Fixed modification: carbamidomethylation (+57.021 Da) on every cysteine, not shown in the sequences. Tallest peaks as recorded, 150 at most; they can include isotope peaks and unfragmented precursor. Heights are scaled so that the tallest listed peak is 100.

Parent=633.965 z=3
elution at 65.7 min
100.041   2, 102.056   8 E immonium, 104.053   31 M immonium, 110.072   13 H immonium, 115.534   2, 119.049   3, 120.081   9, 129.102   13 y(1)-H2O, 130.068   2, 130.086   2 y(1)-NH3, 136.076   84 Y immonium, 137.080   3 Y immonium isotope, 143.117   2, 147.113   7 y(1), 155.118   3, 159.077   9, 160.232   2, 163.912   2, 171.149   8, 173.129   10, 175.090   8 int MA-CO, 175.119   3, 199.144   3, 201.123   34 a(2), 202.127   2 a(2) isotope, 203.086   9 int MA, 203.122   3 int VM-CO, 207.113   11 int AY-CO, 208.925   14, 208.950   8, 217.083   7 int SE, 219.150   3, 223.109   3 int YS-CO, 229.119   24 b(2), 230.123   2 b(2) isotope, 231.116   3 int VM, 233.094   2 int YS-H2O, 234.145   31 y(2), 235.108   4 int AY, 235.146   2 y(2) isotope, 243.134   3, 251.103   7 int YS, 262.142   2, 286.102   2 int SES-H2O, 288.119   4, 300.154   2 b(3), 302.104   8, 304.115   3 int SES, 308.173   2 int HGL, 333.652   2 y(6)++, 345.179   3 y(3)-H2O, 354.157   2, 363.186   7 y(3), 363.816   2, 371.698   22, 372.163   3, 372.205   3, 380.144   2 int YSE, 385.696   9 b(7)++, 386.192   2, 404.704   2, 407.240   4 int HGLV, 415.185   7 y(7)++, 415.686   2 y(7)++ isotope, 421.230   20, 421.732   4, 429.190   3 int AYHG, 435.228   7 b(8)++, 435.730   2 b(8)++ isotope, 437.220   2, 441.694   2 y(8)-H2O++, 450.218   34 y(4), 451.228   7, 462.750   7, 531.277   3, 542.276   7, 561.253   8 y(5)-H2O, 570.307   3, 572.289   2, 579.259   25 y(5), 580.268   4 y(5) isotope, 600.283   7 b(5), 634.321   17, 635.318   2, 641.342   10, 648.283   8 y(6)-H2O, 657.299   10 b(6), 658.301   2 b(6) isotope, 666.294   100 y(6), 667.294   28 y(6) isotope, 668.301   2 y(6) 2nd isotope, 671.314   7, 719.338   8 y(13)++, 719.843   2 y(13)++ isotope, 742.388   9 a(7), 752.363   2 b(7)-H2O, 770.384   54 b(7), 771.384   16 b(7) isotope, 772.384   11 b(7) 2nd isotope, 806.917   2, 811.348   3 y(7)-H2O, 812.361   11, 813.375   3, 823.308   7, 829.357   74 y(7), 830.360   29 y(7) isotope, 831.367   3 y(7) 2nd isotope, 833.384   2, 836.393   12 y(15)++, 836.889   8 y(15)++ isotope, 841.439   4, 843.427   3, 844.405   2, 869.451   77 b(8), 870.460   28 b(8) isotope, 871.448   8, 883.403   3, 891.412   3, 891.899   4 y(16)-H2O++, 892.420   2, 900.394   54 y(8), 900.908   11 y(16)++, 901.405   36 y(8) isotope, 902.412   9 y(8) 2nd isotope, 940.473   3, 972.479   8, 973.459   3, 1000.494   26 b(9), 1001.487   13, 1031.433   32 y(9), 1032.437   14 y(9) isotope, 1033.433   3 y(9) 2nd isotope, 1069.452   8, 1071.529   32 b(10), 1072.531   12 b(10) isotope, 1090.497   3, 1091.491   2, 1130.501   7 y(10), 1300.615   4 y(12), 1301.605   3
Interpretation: VEAYHGLVMAYSESESK - very strong, 99%
Modifications: none | Elemental formula: C83H126N20O29S | Bonds covered: 16 of 16 | Observed mass: 1898.873 Da | Order taken from the database: none

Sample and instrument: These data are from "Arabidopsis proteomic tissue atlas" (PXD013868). organism=Arabidopsis thaliana. Sample conditions: strain: Columbia-0; genotype: wild type. The proteins had been digested by trypsin. MS2 spectra: HCD, acquired on Q Exactive HF.